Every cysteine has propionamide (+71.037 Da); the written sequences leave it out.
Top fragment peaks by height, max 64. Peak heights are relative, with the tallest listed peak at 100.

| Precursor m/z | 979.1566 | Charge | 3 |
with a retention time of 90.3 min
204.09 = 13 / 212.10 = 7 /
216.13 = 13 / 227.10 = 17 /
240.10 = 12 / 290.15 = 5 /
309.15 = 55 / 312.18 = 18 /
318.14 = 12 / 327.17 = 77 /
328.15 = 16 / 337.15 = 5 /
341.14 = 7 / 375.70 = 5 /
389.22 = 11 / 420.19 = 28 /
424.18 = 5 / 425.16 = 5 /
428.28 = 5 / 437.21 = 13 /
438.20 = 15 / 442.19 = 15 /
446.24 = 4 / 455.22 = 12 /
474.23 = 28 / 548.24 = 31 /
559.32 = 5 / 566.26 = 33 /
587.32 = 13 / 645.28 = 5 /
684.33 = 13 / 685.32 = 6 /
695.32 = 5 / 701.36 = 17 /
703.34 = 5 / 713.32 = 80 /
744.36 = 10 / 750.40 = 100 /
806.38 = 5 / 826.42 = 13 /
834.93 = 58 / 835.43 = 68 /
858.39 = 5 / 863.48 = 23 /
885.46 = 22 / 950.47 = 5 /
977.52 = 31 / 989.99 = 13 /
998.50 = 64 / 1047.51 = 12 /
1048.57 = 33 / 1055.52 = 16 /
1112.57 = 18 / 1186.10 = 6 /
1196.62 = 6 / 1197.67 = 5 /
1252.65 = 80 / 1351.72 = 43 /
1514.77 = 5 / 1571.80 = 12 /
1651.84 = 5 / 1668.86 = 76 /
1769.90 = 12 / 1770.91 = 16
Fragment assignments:
750.40 y6
1252.65 y11
713.32 b6
327.17 internal-QPT
1668.86 y15
835.43 y15 2+ isotope
998.50 y18 2+
834.93 y15 2+
309.15 a3
1351.72 y12
1048.57 y9
566.26 b5
548.24 b5-H2O
977.52 y8
474.23 internal-PTQF
420.19 b4-H2O
863.48 y7
885.46 y16 2+
312.18 y2
701.36 internal-PTQFIN
227.10 internal-PE
1055.52 y19 2+
1770.91 y16 isotope
328.15 internal-PET
438.20 b4
442.19 internal-NPET
989.99 y18-NH3 2+
587.32 internal-PTQFI
455.22 internal-QPTQ
318.14 internal-PGY
240.10 b2
1571.80 y14
1769.90 y16
389.22 internal-QFI
341.14 internal-NPE
212.10 a2
695.32 b6-H2O
1514.77 y13
1651.84 y15-NH3
375.70 y6 2+
645.28 internal-PETPGY
337.15 b3
446.24 internal-FANL
Peptide call: (-17.03)-QQPTQFINPETPGYVGFANLPNQVHR
Est. probability: 99%
Elemental formula: C133H195N37O39
Theoretical neutral mass: 2934.4413 Da
Precursor error: +2.3 ppm
Intensity explained: 88%
Cleavages seen: 18 of 25
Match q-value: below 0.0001
Measured neutral mass: 2934.448 Da

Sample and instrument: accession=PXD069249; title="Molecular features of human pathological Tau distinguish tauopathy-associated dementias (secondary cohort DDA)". Sample origin: Homo sapiens. Recorded for this sample: material: brain tissue, Brodmann area 39; extract: sarkosyl-insoluble fraction; clinical group: Pick's disease. Cleaved with trypsin. Measured on Q Exactive HF (HCD).